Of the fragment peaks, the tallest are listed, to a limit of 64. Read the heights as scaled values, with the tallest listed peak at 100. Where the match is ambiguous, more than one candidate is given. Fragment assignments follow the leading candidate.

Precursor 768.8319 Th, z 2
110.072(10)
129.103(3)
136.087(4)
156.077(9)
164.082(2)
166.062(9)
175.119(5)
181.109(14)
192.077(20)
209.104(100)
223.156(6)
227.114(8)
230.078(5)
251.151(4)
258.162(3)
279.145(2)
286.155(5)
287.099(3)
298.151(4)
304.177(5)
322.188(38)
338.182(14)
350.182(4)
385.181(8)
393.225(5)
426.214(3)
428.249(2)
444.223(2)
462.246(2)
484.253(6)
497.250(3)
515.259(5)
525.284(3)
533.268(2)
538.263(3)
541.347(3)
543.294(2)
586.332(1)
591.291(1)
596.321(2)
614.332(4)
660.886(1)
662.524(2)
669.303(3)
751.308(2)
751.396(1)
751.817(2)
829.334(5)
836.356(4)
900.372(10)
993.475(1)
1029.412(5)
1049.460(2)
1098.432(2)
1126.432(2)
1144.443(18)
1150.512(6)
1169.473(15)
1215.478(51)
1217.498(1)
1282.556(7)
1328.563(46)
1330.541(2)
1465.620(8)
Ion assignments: {"y1": 175.119, "y2": 338.182, "y4": 538.263, "y5": 669.303, "y6": 829.334, "y7": 900.372, "y8": 1029.412, "y9": 1144.443, "y10": 1215.478, "y11": 1328.563, "y12": 1465.620, "b2": 209.104, "b3": 322.188, "b4": 393.225, "y9-18": 1126.432, "b3-18": 304.177, "a2": 181.109, "internal HI-28": 223.156, "internal HI": 251.151, "immonium H": 110.072}
Top hit: AHIAS[Formyl]EAC[Carbamidomethyl]MAEYR (prob. 90%)
Modifications: formylation on S5 and carbamidomethylation on C8 | Monoisotopic mass: 1535.6497 Da | Error: -0.3 ppm | Organism: Sordaria macrospora | Measured neutral mass: 1535.649 Da

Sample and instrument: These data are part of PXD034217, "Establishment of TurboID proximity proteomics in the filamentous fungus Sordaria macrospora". In terms of species, the sample is from Sordaria macrospora. Sample details: material: mycelium; medium: Sordaria Westergaard's medium with 50 nM biotin and 40 mg/L arginine; time: 4 days growth; treatment: biotin boost 10 µM, 30 min; extract: biotin affinity purification (Strep-Tactin). Digestion enzyme: trypsin. The mass spectrometer used for acquisition was Q Exactive HF. Note that fragments of known charge are reported as if singly charged.